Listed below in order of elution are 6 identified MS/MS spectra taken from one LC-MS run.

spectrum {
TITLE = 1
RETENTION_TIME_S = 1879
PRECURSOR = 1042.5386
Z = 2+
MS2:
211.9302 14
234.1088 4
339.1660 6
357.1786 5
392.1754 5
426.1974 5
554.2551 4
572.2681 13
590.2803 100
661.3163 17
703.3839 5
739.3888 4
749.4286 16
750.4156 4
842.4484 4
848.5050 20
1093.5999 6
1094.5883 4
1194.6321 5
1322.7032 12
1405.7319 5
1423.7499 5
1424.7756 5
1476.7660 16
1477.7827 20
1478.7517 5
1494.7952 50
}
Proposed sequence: KAIAEHVVSSATQTAPTGTSGA
Probability: 0.90
Calculated monoisotopic mass: 2083.0546 Da
From protein: DUF1269 domain-containing protein (BruAb2_0845, Q577E7)
Annotated peaks: 590.28 [y7], 1494.80 [b15], 848.51 [b8], 1477.78 [b15-17], 661.32 [y8], 1476.77 [b15-18], 749.43 [b7], 572.27 [y7-18], 1322.70 [b13], 1093.60 [b11], 1194.63 [b12], 357.18 [PTGT internal], 1423.75 [b14], 703.38 [b14-18^2], 1405.73 [b14-18], 392.18 [y5], 739.39 [b15-17^2], 234.11 [y3]

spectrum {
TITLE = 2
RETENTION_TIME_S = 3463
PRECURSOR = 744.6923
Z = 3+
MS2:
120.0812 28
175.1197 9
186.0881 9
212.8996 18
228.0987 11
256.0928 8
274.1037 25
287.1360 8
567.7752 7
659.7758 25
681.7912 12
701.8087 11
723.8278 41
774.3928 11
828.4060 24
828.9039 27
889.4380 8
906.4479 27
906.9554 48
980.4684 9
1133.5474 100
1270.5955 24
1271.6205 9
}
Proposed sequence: DGTFGVTGQVHPFDEELVER
Probability: 0.90
Calculated monoisotopic mass: 2231.0495 Da
From protein: ATP-dependent helicase (BruAb1_1754, Q57BB2)
Annotated peaks: 1133.55 [y9], 906.96 [y16^2 iso1], 120.08 [immonium F], 828.90 [y14^2 iso1], 906.45 [y16^2], 274.10 [b3], 1270.60 [y10], 828.41 [y14^2], 774.39 [y6], 175.12 [y1], 186.09 [GQ internal], 287.14 [y2-17], 889.44 [y7], 256.09 [b3-18]

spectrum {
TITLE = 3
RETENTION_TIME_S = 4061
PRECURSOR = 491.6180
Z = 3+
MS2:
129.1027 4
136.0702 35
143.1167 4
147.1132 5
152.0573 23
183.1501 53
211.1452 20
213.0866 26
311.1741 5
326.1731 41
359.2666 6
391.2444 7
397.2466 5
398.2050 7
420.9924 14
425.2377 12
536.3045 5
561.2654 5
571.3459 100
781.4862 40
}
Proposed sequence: YSTVAGIPLPDLVK
Probability: 0.90
Calculated monoisotopic mass: 1471.8286 Da
From protein: Malate dehydrogenase (mdh, Q57AX1)
Annotated peaks: 571.35 [y5], 326.17 [LPD internal], 781.49 [y7], 425.24 [PDLV internal], 391.24 [y7^2], 359.27 [y3], 561.27 [b6-18], 147.11 [y1], 129.10 [y1-18]

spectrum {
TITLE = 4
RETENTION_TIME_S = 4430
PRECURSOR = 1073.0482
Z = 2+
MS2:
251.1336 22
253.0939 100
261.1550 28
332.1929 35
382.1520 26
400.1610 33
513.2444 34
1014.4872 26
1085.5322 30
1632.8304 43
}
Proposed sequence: HDFISATELAQSLSEAIANK
Probability: 0.90
Calculated monoisotopic mass: 2144.0750 Da
From protein: 6-phosphogluconolactonase (pgl, Q578Q8)
Annotated peaks: 253.09 [b2], 1632.83 [y16], 332.19 [y3], 513.24 [b4], 400.16 [b3], 1085.53 [b10], 261.16 [y2], 382.15 [b3-18], 1014.49 [b9]

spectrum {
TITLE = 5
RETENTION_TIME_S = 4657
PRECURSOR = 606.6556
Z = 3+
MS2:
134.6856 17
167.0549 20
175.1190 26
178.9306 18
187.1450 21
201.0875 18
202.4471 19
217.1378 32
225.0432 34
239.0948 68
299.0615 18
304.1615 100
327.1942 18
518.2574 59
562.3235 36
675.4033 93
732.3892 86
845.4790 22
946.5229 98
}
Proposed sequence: MIDWNLVTITLVDER
Probability: 0.90
Calculated monoisotopic mass: 1816.9393 Da
From protein: 6-phosphogluconolactonase (pgl, Q578Q8)
Annotated peaks: 304.16 [y2], 946.52 [y8], 732.39 [y6], 518.26 [y4], 217.14 [a2], 175.12 [y1], 845.48 [y7]

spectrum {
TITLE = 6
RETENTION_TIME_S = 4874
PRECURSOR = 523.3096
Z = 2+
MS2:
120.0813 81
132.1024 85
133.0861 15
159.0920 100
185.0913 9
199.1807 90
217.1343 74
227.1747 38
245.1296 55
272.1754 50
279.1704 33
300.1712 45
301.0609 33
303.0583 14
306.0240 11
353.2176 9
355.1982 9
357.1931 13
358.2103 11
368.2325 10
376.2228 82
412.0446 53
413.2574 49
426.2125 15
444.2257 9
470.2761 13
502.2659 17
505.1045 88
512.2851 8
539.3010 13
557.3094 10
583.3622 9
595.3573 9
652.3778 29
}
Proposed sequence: IIWLGSPFL
Probability: 0.99
Calculated monoisotopic mass: 1044.6008 Da
From protein: Cardiolipin synthase (cls, Q576Q5)
Annotated peaks: 159.09 [immonium W], 199.18 [a2], 132.10 [y1], 376.22 [y3], 120.08 [immonium F], 217.13 [PF-28 internal], 245.13 [PF internal], 272.18 [IW-28 internal], 413.26 [b3], 300.17 [IW internal], 227.17 [b2], 279.17 [y2], 652.38 [b6-18], 502.27 [y5-18], 357.19 [WLG internal], 470.28 [IWLG internal], 358.21 [y3-18], 444.23 [WLGS internal], 185.09 [SP internal], 355.20 [LGSP internal], 583.36 [b5]

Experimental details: The biological source of the sample is Brucella abortus. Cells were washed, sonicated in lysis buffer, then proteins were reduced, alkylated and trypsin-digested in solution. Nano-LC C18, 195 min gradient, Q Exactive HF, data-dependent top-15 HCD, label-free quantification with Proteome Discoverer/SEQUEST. The sample: strain: 104-M; material: cells. The proteins were cleaved with trypsin.